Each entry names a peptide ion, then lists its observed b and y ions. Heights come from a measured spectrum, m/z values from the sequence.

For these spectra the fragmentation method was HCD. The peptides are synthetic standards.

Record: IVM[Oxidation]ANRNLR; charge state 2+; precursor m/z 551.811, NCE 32
1) 175.1190 : 100 "y1"
2) 213.1598 : 67 "b2"
3) 288.2030 : 10 "y2"
4) 360.1952 : 8 "b3"
5) 372.2172 : 19 "y6^2"
6) 402.2459 : 15 "y3"
7) 495.2691 : 9 "y8^2"
8) 743.4271 : 7 "y6"
9) 928.5033 : 16 "b8"

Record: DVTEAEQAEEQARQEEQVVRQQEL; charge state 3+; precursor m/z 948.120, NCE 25
1) 132.1019 : 3 "y1"
2) 215.1026 : 47 "b2"
3) 316.1503 : 28 "b3"
4) 445.1929 : 21 "b4"
5) 516.2300 : 26 "b5"
6) 517.2617 : 4 "y4"
7) 645.2726 : 16 "b6"
8) 673.3628 : 25 "y5"
9) 771.4052 : 22 "y12^2"
10) 772.4312 : 27 "y6"
11) 773.3312 : 7 "b7"
12) 806.9237 : 19 "y13^2"
13) 844.3683 : 12 "b8"
14) 870.9530 : 16 "y14^2"
15) 935.4743 : 33 "y15^2"
16) 986.4299 : 6 "b17^2"
17) 999.5582 : 11 "y8"
18) 999.9956 : 67 "y16^2"
19) 1035.5142 : 90 "y17^2"
20) 1099.5435 : 75 "y18^2"
21) 1128.6007 : 9 "y9"
22) 1163.5490 : 9 "b20^2"
23) 1164.0647 : 100 "y19^2"
24) 1199.5833 : 87 "y20^2"
25) 1227.5782 : 4 "b21^2"
26) 1264.1046 : 30 "y21^2"
27) 1291.6075 : 10 "b22^2"
28) 1314.6284 : 40 "y22^2"

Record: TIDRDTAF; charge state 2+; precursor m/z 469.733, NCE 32
1) 166.0863 : 66 "y1"
2) 215.1390 : 8 "b2"
3) 237.1234 : 7 "y2"
4) 301.1506 : 2 "b5^2"
5) 330.1660 : 1 "b3"
6) 351.6745 : 2 "b6^2"
7) 486.2671 : 2 "b4"
8) 601.2940 : 10 "b5"
9) 609.2991 : 11 "y5"
10) 702.3417 : 29 "b6"
11) 724.3260 : 100 "y6"
12) 773.3788 : 43 "b7"
13) 837.4101 : 10 "y7"

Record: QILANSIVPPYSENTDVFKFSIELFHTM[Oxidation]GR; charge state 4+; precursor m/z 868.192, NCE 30
1) 175.1190 : 20 "y1"
2) 232.1404 : 4 "y2"
3) 242.1499 : 63 "b2"
4) 355.2340 : 29 "b3"
5) 426.2711 : 9 "b4"
6) 439.2211 : 6 "y7^2"
7) 480.2235 : 17 "y4"
8) 617.2824 : 31 "y5"
9) 627.3461 : 26 "b6"
10) 764.3508 : 22 "y6"
11) 814.9163 : 8 "y13^2"
12) 839.4985 : 8 "b8"
13) 845.4055 : 8 "y21^3"
14) 864.4505 : 9 "y14^2"
15) 877.4349 : 21 "y7"
16) 877.7565 : 100 "y22^3"
17) 972.4879 : 8 "y16^2"
18) 1006.4775 : 21 "y8"
19) 1119.5615 : 18 "y9"
20) 1137.5466 : 18 "y19^2"
21) 1206.5936 : 14 "y10"
22) 1267.6046 : 26 "y21^2"
23) 1316.1310 : 35 "y22^2"
24) 1353.6620 : 12 "y11"
25) 1365.6653 : 9 "y23^2"

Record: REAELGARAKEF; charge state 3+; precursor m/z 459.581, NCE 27
1) 166.0863 : 44 "y1"
2) 295.1288 : 2 "y2"
3) 357.1881 : 7 "b3"
4) 389.7140 : 6 "y7^2"
5) 442.2408 : 6 "b8^2"
6) 446.2560 : 23 "y8^2"
7) 477.7594 : 4 "b9^2"
8) 486.2307 : 48 "b4"
9) 541.8069 : 78 "b10^2"
10) 546.2958 : 2 "y10^2"
11) 599.3148 : 4 "b5"
12) 606.3282 : 100 "b11^2"
13) 610.8171 : 2 "y11^2"
14) 656.3362 : 4 "b6"
15) 721.3992 : 3 "y6"
16) 778.4206 : 12 "y7"

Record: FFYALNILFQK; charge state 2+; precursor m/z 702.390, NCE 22
1) 147.1128 : 12 "y1"
2) 275.1714 : 12 "y2"
3) 295.1441 : 72 "b2"
4) 422.2398 : 46 "y3"
5) 458.2074 : 28 "b3"
6) 529.2446 : 25 "b4"
7) 535.3239 : 21 "y4"
8) 555.3213 : 32 "y9^2"
9) 628.8555 : 10 "y10^2"
10) 642.3286 : 12 "b5"
11) 648.4079 : 6 "y5"
12) 762.4509 : 40 "y6"
13) 869.4556 : 15 "b7"
14) 875.5349 : 39 "y7"
15) 946.5720 : 45 "y8"
16) 982.5397 : 13 "b8"
17) 1109.6354 : 100 "y9"
18) 1257.6666 : 7 "b10"

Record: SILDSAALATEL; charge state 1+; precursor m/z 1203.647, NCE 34
1) 132.1019 : 3 "y1"
2) 201.1234 : 99 "b2"
3) 261.1445 : 9 "y2"
4) 314.2074 : 38 "b3"
5) 362.1922 : 15 "y3"
6) 429.2344 : 71 "b4"
7) 433.2293 : 6 "y4"
8) 516.2664 : 23 "b5"
9) 587.3035 : 58 "b6"
10) 658.3406 : 100 "b7"
11) 771.4247 : 22 "b8"
12) 842.4618 : 5 "b9"

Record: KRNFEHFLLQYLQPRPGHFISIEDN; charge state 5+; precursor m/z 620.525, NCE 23
1) 133.0608 : 100 "y1"
2) 248.0877 : 13 "y2"
3) 406.7117 : 8 "b6^2"
4) 438.5753 : 5 "b10^3"
5) 480.2459 : 16 "b7^2"
6) 536.7880 : 15 "b8^2"
7) 546.3147 : 5 "b4"
8) 593.3300 : 12 "b9^2"
9) 605.6616 : 4 "b14^3"
10) 657.3593 : 17 "b10^2"
11) 738.8909 : 20 "b11^2"
12) 754.7396 : 15 "b18^3"
13) 795.4330 : 7 "b12^2"
14) 803.7625 : 8 "b19^3"
15) 812.4162 : 8 "b6"
16) 841.4571 : 16 "b20^3"
17) 870.4678 : 14 "b21^3"

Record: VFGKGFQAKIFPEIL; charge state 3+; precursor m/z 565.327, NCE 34
1) 132.1019 : 100 "y1"
2) 245.1860 : 32 "y2"
3) 247.1441 : 32 "b2"
4) 304.1656 : 9 "b3"
5) 432.2605 : 6 "b4"
6) 471.2813 : 6 "y4"
7) 482.2742 : 2 "b9^2"
8) 489.2820 : 10 "b5"
9) 529.8159 : 6 "y9^2"
10) 538.8162 : 11 "b10^2"
11) 603.3501 : 2 "y10^2"
12) 612.3504 : 18 "b11^2"
13) 618.3497 : 2 "y5"
14) 636.3504 : 8 "b6"
15) 660.8768 : 3 "b12^2"
16) 725.3981 : 22 "b13^2"
17) 764.4090 : 9 "b7"
18) 781.9401 : 2 "b14^2"
19) 835.4461 : 14 "b8"
20) 963.5411 : 7 "b9"
21) 1058.6245 : 5 "y9"
22) 1076.6251 : 10 "b10"
23) 1205.6929 : 3 "y10"
24) 1223.6935 : 12 "b11"
25) 1449.7889 : 2 "b13"

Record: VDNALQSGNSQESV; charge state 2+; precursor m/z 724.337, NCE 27
1) 118.0863 : 20 "y1"
2) 205.1183 : 100 "y2"
3) 215.1026 : 8 "b2"
4) 329.1456 : 29 "b3"
5) 334.1609 : 16 "y3"
6) 400.1827 : 65 "b4"
7) 462.2195 : 9 "y4"
8) 513.2667 : 54 "b5"
9) 549.2515 : 13 "y5"
10) 641.3253 : 47 "b6"
11) 663.2944 : 4 "y6"
12) 720.3159 : 12 "y7"
13) 728.3574 : 11 "b7"
14) 785.3788 : 4 "b8"
15) 807.3479 : 56 "y8"
16) 899.4218 : 10 "b9"
17) 935.4065 : 32 "y9"
18) 986.4537 : 8 "b10"
19) 1048.4906 : 10 "y10"
20) 1114.5123 : 6 "b11"
21) 1243.5549 : 14 "b12"

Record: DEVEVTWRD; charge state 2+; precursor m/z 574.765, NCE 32
1) 134.0448 : 1 "y1"
2) 245.0768 : 100 "b2"
3) 289.1401 : 1 "y4^2"
4) 290.1459 : 6 "y2"
5) 338.6743 : 1 "y5^2"
6) 344.1452 : 18 "b3"
7) 452.7298 : 1 "y7^2"
8) 473.1878 : 9 "b4"
9) 476.2252 : 11 "y3"
10) 508.2458 : 1 "b8^2"
11) 572.2562 : 1 "b5"
12) 577.2729 : 34 "y4"
13) 676.3413 : 33 "y5"
14) 805.3839 : 43 "y6"
15) 904.4523 : 17 "y7"
16) 1015.4843 : 1 "b8"